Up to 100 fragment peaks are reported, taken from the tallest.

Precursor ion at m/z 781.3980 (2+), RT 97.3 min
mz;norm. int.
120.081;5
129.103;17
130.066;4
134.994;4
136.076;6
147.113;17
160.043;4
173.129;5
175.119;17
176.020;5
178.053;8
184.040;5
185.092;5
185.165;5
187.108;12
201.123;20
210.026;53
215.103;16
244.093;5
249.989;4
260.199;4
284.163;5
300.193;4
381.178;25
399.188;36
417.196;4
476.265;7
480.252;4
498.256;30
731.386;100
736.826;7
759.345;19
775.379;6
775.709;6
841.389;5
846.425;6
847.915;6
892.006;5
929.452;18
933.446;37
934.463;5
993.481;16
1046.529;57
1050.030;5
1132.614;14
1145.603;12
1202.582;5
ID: DVTTVISDPSAPGFR - 99%
PTMs: none
Theoretical neutral mass: 1560.7784 Da
Intensity explained: 56%
Bond coverage: 8 of 14
Observed mass: 1560.781 Da
Order taken from the database: D1-V2, P9-A11, P12-F14
Ions assigned:
y7 731.39
y10 1046.53
y9 933.45
b4-H2O 399.19
b5-H2O 498.26
internal VT 201.12
y1 175.12
b2 215.10
y11 1145.60
a2 187.11
y4 476.27
y8 846.43
internal PS 185.09
F immonium 120.08
internal VT-CO 173.13
internal VIS 300.19
b4 417.20

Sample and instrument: The digesting enzyme was trypsin. Data were collected on Q Exactive.